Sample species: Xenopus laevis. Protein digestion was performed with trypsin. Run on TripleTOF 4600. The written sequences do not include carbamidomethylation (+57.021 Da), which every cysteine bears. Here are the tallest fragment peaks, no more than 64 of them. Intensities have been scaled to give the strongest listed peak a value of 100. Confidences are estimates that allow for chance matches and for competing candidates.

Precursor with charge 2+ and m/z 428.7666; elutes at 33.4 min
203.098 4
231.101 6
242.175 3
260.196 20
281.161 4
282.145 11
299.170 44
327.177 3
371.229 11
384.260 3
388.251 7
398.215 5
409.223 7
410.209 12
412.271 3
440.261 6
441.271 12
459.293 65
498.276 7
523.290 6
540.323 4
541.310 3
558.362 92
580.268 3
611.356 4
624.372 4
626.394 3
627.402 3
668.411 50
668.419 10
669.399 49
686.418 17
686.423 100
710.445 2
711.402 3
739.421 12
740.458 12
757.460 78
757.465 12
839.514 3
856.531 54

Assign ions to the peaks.
y5 at 558.36, y7 at 757.46, y4 at 459.29, y6-NH3 at 669.40, b3 at 299.17, y2 at 260.20, y6 at 686.42, b3-NH3 at 282.15, y3-NH3 at 371.23, y3 at 388.25, b3-H2O at 281.16

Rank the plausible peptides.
{"VAQVAQIK": "99%"}

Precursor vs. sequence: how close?
Error in ppm: +1.0 (calculated m/z 428.7662).

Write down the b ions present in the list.
b3.

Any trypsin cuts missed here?
None present.